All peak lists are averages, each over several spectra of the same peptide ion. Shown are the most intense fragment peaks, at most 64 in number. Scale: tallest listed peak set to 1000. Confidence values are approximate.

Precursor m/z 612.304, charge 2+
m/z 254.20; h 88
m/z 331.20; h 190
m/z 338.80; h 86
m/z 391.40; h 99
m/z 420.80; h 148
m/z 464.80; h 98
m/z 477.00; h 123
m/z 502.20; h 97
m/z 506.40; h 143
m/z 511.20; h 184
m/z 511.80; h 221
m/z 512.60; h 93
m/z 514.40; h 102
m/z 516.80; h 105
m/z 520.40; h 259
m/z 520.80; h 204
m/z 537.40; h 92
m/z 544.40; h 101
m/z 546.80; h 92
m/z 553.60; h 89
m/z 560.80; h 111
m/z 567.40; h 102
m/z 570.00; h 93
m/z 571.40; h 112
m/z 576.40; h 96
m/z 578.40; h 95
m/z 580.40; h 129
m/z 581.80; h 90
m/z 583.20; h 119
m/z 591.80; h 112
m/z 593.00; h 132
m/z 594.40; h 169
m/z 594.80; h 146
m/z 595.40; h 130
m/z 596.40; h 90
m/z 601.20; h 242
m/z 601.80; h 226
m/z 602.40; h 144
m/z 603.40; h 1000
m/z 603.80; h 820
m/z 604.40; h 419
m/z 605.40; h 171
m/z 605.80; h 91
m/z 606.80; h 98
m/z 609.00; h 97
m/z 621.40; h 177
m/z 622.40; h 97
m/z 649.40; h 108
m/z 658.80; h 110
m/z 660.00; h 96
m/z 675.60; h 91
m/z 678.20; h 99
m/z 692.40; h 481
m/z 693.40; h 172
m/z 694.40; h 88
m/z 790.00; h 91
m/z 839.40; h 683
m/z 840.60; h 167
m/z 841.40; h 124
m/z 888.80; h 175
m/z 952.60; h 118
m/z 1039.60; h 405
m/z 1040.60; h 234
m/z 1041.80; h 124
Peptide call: LASLM(ox)ADDMLK, 99%
Mods: oxidation on M5 | Monoisotopic mass: 1222.5937 Da | Backbone bonds with an ion: 7 of 10
Fragment assignments:
y7: 839.40
y6: 692.40
y9: 1039.60
y9(2+): 520.40
y9 13C: 1040.60
y5: 621.40
y6 13C: 693.40
y7 13C: 840.60
y4: 506.40
y8(2+): 477.00
y8: 952.60
b5-H2O: 514.40
y3: 391.40
b3-H2O: 254.20

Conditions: The sample analysed here came from Danio rerio. Fragmentation by CID. Low-resolution MS/MS; allow 0.5 m/z on fragment masses.